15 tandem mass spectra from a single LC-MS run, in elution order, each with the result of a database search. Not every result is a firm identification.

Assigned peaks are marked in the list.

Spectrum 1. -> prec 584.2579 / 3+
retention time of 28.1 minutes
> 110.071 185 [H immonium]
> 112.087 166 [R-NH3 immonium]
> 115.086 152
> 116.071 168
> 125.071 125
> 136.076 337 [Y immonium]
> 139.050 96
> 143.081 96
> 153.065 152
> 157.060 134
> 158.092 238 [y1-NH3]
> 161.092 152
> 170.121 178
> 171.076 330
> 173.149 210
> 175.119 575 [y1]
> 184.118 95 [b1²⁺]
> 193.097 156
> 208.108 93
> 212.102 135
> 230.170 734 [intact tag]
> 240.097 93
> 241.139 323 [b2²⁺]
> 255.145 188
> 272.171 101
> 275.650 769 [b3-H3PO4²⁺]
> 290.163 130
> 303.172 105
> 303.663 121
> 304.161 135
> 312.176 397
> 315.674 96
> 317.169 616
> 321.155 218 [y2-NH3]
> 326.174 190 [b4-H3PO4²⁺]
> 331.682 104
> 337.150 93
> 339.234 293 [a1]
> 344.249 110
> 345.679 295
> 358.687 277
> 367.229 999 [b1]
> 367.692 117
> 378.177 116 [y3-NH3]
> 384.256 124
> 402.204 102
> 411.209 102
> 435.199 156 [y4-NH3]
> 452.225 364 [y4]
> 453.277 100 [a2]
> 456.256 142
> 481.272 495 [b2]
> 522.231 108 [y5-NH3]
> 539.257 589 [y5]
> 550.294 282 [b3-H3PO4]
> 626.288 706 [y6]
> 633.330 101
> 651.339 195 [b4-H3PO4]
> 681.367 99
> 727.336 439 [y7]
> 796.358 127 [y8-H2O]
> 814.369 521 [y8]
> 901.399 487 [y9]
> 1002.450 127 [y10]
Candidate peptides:
* (+229.16)-HNS(+79.97)TTSSTSSGGYR	95%
Calculated mass: 1749.7522 Da
Explained intensity: 63%
Residues whose order the peaks leave open: S3-T4, G11-Y13

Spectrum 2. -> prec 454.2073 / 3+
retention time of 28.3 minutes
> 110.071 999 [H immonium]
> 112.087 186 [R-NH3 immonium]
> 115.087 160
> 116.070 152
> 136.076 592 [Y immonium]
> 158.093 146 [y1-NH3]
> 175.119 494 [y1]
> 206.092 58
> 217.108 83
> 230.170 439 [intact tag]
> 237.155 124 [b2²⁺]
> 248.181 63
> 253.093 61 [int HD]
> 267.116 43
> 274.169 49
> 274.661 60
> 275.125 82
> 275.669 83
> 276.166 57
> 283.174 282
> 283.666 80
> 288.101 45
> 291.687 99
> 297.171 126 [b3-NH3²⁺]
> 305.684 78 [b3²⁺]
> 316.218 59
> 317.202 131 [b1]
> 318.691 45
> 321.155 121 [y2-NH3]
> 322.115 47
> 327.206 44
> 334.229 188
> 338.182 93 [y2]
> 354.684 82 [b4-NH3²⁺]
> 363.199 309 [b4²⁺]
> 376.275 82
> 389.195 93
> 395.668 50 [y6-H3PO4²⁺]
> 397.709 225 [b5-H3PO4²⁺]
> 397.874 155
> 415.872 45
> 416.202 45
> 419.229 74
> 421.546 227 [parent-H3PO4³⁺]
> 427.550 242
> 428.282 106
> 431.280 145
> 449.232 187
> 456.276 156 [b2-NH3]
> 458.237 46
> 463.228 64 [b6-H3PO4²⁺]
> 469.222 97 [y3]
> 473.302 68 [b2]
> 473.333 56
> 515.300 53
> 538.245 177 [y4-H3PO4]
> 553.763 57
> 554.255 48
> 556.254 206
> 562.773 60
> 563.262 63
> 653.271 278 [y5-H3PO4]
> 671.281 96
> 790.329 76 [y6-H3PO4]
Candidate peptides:
* (+229.16)-SRHDS(+79.97)MYR	95%
Calculated mass: 1359.5958 Da
Explained intensity: 60%
Residues whose order the peaks leave open: none

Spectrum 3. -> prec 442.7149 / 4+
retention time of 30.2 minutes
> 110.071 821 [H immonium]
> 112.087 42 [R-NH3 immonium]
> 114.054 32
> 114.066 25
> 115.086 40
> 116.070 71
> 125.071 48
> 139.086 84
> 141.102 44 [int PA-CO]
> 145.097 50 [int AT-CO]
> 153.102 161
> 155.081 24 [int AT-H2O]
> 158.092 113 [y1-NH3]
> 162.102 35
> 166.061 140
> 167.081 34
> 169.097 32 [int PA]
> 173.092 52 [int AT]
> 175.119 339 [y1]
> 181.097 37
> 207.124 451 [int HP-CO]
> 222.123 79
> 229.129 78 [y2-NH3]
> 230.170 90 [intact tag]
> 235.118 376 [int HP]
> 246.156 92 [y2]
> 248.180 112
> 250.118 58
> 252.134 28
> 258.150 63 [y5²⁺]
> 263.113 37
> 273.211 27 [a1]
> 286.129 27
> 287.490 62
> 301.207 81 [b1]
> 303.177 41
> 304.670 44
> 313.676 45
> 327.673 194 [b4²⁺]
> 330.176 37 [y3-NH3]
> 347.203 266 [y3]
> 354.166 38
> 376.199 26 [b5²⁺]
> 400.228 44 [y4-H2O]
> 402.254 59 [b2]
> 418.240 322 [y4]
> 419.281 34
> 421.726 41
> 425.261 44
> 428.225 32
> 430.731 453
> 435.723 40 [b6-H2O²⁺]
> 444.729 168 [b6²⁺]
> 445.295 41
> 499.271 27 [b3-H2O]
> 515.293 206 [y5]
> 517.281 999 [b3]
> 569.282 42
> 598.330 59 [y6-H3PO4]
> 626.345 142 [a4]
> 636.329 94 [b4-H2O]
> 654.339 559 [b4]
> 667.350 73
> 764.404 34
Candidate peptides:
* (+229.16)-ATDHPHPST(+79.97)PATAR	90%
* (+229.16)-ATDHPHPS(+79.97)TPATAR	10%
The peaks do not settle the modification site.
Calculated mass: 1766.8304 Da
Explained intensity: 74%
Residues whose order the peaks leave open: P7-T9

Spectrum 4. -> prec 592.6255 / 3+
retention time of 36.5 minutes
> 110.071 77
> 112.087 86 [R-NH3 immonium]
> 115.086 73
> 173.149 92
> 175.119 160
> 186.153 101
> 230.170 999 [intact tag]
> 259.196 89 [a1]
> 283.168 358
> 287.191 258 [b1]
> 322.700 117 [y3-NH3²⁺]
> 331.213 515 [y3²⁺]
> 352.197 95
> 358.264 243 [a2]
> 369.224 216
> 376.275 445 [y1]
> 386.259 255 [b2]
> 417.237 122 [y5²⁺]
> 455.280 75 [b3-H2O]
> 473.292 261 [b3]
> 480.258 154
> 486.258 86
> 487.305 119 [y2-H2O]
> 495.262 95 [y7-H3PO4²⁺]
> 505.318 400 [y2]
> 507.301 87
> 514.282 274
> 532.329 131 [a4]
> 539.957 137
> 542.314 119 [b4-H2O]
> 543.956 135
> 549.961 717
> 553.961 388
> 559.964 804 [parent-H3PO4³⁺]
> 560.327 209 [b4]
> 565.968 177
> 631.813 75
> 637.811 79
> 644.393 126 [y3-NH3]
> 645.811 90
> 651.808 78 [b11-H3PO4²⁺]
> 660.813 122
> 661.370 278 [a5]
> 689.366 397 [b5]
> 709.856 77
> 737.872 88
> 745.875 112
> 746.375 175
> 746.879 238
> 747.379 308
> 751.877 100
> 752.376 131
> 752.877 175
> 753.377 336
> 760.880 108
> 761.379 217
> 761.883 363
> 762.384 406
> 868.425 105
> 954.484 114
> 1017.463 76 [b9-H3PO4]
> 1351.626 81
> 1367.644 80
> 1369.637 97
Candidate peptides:
* (+229.16)-GVSSESS(+79.97)GDREK(+229.16)	60%
* (+229.16)-GVSSES(+79.97)SGDREK(+229.16)	35%
The peaks do not settle the modification site.

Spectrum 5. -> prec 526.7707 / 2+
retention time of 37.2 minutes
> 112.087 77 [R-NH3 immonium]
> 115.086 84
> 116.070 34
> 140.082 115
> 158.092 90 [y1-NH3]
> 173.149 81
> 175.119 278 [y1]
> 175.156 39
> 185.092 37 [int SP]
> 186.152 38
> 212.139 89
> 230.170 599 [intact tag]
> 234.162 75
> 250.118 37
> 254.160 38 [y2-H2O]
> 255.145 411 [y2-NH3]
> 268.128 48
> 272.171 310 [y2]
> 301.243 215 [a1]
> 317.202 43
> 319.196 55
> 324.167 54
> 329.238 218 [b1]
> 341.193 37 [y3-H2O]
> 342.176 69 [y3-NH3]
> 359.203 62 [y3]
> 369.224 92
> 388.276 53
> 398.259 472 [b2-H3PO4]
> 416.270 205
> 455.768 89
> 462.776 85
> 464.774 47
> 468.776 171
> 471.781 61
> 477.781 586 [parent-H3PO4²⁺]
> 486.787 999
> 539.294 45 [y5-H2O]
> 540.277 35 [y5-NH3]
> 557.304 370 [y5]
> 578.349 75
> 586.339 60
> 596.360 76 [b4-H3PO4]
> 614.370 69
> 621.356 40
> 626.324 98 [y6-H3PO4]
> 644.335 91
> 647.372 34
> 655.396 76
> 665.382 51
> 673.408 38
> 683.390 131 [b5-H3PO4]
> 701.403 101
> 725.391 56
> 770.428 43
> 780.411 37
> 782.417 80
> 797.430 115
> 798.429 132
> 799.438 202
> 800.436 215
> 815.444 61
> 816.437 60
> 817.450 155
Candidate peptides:
* (+229.16)-VS(+79.97)PTSPR	98%
Calculated mass: 1051.5266 Da
Explained intensity: 49%
Residues whose order the peaks leave open: P3-T4

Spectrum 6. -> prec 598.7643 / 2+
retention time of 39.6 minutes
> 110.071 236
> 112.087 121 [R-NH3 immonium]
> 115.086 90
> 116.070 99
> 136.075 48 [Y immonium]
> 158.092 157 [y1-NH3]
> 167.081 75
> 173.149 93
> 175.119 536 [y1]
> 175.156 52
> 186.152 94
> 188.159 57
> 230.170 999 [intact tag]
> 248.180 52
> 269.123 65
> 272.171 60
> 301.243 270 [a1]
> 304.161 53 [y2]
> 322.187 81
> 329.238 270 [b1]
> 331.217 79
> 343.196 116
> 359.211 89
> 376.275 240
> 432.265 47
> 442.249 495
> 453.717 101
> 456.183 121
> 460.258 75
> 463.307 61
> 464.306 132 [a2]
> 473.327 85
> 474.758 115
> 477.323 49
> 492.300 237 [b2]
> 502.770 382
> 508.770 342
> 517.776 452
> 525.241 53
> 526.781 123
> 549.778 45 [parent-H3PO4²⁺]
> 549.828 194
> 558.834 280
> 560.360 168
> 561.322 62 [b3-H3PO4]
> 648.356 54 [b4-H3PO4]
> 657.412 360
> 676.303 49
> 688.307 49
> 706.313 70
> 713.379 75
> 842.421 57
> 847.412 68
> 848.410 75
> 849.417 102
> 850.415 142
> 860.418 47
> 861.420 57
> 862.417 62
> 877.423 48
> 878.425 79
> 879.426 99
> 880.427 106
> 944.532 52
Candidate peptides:
* (+229.16)-VYS(+79.97)SM(+15.99)ER	80%
* (+229.16)-VYSS(+79.97)M(+15.99)ER	20%
The peaks do not settle the modification site.

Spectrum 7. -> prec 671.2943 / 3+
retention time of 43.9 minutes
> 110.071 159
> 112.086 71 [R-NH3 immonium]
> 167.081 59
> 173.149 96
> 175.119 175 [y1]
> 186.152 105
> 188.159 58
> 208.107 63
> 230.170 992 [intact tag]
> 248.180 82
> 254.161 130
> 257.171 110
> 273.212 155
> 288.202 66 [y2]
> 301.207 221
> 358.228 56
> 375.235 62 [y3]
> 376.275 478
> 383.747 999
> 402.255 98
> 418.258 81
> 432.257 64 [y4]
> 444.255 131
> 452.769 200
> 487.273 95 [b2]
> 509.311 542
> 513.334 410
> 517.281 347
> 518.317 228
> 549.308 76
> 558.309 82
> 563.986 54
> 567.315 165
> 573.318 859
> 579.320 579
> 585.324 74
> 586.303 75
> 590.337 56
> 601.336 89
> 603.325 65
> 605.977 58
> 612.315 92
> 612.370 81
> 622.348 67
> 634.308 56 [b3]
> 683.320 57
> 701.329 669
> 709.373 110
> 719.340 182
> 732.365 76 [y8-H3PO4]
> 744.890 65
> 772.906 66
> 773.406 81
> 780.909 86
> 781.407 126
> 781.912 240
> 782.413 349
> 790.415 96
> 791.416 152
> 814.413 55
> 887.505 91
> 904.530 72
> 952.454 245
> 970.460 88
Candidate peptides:
* (+229.16)-EQM(+15.99)M(+15.99)NSSIS(+79.97)SGSGSLR	25%
* (+229.16)-EQM(+15.99)M(+15.99)NSSISSGS(+79.97)GSLR	25%
* (+229.16)-EQM(+15.99)M(+15.99)NSSISS(+79.97)GSGSLR	20%
* (+229.16)-EQM(+15.99)M(+15.99)NS(+79.97)SISSGSGSLR	10%
* something else	20%
The peaks do not settle the modification site.

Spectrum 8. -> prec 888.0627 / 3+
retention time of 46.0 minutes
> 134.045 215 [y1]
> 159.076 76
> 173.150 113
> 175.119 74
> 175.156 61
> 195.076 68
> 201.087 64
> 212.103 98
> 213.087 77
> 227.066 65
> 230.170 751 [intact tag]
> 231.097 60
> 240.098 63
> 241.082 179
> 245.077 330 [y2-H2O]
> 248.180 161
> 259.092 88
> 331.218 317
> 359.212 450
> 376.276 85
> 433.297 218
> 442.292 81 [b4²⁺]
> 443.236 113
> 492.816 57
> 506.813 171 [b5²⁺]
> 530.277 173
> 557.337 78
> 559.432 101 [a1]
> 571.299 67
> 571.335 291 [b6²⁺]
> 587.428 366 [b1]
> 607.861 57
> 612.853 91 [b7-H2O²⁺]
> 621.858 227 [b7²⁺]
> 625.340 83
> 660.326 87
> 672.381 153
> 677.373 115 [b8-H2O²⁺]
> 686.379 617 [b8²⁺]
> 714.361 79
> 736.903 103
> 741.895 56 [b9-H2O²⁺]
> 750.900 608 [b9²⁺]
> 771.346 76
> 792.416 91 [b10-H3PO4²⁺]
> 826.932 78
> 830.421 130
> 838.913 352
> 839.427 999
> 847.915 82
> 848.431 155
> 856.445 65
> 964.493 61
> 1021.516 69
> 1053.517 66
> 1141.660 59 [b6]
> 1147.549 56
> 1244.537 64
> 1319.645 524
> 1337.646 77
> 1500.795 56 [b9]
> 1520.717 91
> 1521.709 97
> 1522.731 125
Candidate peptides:
* (+229.16)-K(+229.16)PAQEETEET(+79.97)SSQESAEED	35%
* (+229.16)-K(+229.16)PAQEETEETSSQES(+79.97)AEED	30%
* (+229.16)-K(+229.16)PAQEETEETSS(+79.97)QESAEED	15%
* (+229.16)-K(+229.16)PAQEETEETS(+79.97)SQESAEED	10%
The peaks do not settle the modification site.

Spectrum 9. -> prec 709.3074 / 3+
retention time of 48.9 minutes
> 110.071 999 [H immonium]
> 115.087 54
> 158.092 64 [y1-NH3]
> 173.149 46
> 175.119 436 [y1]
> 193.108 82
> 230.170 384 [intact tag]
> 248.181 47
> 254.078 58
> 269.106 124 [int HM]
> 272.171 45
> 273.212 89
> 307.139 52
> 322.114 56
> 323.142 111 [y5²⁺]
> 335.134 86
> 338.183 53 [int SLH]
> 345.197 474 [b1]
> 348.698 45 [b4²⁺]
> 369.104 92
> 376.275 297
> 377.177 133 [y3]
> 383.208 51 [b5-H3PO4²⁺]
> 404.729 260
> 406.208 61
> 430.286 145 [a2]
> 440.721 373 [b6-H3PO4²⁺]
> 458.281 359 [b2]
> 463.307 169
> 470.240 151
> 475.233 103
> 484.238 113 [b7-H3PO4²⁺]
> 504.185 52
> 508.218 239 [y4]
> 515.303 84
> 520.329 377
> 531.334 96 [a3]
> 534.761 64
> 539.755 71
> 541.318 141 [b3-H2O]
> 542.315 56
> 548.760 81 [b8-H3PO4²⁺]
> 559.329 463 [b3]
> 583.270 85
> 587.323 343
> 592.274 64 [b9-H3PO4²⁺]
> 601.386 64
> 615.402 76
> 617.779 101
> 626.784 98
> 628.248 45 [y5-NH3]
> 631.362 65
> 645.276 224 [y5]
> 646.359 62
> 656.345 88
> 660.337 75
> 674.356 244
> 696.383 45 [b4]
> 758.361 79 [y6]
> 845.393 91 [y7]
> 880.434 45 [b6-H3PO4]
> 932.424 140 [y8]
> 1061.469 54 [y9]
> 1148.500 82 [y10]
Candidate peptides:
* (+229.16)-DLTHS(+79.97)DSESSLHMSDR	99%
Calculated mass: 2124.8986 Da
Explained intensity: 61%
Residues whose order the peaks leave open: S5-D6, S14-D15

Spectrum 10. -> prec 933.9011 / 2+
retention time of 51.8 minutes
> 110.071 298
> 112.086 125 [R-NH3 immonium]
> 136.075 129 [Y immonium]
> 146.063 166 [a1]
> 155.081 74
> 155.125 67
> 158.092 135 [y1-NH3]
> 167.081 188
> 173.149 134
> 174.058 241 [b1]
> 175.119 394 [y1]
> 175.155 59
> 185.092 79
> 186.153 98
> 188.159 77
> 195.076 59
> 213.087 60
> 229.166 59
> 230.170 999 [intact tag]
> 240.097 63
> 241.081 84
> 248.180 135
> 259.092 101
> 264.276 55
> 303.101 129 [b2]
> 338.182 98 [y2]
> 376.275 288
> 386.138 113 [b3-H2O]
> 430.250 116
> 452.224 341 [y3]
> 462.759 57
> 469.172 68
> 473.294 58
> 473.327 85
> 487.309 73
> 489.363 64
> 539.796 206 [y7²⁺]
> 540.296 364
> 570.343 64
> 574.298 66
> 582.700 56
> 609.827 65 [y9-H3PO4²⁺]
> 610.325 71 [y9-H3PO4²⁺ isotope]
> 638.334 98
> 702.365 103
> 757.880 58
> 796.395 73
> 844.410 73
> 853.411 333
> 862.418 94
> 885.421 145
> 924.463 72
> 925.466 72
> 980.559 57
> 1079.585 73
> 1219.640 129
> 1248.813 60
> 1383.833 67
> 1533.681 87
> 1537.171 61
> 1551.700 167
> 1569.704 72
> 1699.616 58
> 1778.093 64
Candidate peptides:
* (+42.01)-METM(+15.99)AS(+79.97)PGK(+229.16)DNYR	98%
Calculated mass: 1865.7892 Da
Explained intensity: 39%
Residues whose order the peaks leave open: T3-S6, P7-D10

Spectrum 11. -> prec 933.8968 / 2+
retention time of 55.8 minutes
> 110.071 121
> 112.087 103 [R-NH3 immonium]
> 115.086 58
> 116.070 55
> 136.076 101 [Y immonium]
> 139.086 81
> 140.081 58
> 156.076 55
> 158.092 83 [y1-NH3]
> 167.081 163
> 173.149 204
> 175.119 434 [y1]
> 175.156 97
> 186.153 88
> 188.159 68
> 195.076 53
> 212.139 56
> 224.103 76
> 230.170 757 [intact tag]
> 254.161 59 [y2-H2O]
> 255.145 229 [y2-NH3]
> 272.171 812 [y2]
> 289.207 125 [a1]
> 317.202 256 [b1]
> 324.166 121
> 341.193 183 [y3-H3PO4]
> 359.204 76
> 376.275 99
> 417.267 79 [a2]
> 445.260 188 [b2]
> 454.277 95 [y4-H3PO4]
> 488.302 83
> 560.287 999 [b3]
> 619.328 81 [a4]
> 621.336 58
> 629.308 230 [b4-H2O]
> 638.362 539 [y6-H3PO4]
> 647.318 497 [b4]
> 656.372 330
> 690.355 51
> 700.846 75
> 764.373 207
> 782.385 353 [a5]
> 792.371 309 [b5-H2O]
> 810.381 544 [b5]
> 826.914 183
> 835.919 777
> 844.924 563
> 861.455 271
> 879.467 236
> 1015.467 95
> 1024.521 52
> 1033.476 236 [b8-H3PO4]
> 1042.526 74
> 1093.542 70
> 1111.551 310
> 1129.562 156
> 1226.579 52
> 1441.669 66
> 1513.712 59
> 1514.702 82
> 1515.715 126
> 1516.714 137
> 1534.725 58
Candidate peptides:
* (+229.16)-SQDSYPGS(+79.97)PSLS(+79.97)PR	90%
Calculated mass: 1865.7801 Da
Explained intensity: 56%
Residues whose order the peaks leave open: P6-S12

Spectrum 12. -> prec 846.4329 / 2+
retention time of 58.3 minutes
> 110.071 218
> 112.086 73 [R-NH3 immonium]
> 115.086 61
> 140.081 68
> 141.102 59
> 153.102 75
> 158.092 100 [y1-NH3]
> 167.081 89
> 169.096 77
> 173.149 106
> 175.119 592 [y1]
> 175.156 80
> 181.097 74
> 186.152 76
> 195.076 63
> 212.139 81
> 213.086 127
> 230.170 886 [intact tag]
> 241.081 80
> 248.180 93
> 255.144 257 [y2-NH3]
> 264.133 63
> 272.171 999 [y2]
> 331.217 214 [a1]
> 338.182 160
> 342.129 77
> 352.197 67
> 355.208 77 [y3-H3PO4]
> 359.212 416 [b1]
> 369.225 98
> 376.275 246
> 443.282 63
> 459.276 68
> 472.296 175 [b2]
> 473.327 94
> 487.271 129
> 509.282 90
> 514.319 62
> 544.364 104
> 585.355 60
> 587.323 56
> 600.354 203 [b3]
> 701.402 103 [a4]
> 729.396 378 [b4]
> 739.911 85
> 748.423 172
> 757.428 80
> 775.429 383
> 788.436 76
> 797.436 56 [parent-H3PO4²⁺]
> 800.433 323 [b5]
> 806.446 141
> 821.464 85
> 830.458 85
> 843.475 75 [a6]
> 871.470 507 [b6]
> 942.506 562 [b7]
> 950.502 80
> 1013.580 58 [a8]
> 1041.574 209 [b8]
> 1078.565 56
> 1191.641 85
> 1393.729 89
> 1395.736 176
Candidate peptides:
* (+229.16)-ELQEAAAVPTT(+79.97)PR	95%
Calculated mass: 1690.8494 Da
Explained intensity: 58%
Residues whose order the peaks leave open: P9-T11

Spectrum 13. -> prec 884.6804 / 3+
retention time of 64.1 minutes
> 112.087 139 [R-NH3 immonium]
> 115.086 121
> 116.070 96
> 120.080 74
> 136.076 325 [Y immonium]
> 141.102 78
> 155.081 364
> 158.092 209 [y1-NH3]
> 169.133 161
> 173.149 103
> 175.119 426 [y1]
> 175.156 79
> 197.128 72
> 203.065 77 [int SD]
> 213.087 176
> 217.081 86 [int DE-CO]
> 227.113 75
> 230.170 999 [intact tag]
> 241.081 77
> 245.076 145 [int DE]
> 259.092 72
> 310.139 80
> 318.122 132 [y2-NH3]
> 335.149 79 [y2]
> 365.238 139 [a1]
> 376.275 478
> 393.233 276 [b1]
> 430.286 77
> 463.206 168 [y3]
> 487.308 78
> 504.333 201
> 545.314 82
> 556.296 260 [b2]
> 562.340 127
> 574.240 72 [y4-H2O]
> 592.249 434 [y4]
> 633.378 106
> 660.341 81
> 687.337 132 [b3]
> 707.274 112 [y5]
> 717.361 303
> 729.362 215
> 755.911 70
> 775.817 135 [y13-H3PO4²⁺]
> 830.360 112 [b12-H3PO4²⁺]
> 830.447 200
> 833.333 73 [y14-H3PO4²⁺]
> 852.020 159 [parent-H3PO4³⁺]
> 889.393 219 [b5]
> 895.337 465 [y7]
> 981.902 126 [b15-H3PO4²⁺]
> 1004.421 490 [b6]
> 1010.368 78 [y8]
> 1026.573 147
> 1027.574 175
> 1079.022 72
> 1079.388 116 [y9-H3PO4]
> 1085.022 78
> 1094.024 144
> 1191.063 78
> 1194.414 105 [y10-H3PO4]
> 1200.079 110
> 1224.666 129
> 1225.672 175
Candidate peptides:
* (+229.16)-YYMSDDISRDS(+79.97)DGMDEQC(+57.02)R	90%
* (+229.16)-YYMSDDIS(+79.97)RDSDGMDEQC(+57.02)R	10%
The peaks do not settle the modification site.
Calculated mass: 2651.0178 Da
Explained intensity: 57%
Residues whose order the peaks leave open: S4-D5, I7-S11, G13-M14

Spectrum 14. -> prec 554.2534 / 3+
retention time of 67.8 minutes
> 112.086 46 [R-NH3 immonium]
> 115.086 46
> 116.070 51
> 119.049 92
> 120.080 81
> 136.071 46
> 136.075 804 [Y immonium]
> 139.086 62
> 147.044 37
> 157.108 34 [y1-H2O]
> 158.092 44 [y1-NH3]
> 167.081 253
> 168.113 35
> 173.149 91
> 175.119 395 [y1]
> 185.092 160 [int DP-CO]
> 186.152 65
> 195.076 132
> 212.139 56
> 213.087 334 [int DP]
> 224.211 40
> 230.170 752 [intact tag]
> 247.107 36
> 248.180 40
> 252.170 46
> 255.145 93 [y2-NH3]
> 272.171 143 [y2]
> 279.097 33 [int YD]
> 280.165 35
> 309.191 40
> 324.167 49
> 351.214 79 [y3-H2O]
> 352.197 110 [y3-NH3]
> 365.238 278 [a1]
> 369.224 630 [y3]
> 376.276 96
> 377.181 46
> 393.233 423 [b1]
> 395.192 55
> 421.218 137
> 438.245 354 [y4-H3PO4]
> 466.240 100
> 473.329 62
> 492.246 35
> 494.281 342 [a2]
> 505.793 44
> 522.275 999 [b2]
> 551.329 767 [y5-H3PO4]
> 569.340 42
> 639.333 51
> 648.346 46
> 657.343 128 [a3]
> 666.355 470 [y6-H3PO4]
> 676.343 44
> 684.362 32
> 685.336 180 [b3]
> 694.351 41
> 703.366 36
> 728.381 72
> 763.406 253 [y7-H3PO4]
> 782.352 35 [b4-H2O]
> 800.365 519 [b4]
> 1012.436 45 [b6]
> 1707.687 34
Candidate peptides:
* (+229.16)-YEYDPDIS(+79.97)PPR	99%
Calculated mass: 1659.7385 Da
Explained intensity: 79%
Residues whose order the peaks leave open: P5-D6, I7-S8

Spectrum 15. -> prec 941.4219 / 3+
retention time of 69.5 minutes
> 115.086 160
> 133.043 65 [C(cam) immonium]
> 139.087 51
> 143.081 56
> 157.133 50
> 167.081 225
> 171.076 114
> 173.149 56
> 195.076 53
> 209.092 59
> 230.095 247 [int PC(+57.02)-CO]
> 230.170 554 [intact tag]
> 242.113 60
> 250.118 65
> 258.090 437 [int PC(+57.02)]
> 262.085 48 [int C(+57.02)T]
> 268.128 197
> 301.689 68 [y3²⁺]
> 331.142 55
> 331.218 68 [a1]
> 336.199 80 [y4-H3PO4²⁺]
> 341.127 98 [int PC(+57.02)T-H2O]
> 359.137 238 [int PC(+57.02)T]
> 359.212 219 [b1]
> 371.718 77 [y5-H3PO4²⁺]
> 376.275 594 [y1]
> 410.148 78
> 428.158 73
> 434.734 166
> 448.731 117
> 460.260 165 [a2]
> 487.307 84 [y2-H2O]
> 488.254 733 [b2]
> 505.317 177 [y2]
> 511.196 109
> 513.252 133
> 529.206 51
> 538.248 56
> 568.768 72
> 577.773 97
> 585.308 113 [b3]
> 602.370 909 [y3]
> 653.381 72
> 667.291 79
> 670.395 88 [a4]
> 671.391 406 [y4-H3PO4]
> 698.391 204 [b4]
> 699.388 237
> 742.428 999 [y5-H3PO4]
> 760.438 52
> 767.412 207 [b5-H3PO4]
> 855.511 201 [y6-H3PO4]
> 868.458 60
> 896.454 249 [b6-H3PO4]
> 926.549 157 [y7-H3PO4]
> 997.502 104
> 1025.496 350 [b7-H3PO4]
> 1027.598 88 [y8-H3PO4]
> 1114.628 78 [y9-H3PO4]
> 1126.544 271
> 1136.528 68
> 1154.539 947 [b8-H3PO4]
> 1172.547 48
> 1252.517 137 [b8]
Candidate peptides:
* (+229.16)-EEPLS(+79.97)EEEPC(+57.02)TSTAIAS(+79.97)PEK(+229.16)	99%
Calculated mass: 2821.2424 Da
Explained intensity: 74%
Residues whose order the peaks leave open: S5-E8, P9-S17

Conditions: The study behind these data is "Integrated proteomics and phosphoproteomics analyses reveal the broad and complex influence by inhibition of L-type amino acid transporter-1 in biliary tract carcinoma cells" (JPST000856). The sample was obtained from Homo sapiens. Conditions of this sample: strain: KKU-055; material: biliary tract cancer cells; extract: IMAC phosphopeptide enrichment. Protein digestion was performed with trypsin. What were the spectra measured on? Q Exactive.